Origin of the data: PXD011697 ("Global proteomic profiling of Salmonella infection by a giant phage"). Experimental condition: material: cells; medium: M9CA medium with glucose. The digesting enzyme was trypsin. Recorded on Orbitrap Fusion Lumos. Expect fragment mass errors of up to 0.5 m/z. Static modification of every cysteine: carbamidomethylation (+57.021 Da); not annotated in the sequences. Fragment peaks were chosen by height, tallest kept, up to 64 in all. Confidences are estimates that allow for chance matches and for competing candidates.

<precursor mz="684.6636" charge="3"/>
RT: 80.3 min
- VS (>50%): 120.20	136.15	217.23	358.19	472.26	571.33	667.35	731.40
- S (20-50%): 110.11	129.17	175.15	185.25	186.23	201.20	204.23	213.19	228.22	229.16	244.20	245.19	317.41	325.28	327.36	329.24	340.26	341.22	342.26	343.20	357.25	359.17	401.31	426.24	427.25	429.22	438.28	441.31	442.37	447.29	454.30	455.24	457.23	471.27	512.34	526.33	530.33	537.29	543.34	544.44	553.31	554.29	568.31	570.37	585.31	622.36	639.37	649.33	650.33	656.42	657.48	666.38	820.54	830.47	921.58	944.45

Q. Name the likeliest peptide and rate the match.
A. MIPFVENNYNVCELGPR
Reliability: 99%

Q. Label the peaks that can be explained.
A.
mz,ion
120.20,Imm-F
136.15,Imm-Y
175.15,y1
217.23,a2
245.19,b2
329.24,y3
442.37,y4
554.29,y9^2
570.37,b5-H2O
571.33,y5
731.40,y6
830.47,y7
944.45,y8

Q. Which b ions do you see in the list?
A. b2.

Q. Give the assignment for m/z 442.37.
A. Assignment for m/z 442.37: y4, i.e. the last 4 residues (LGPR), charge 1+.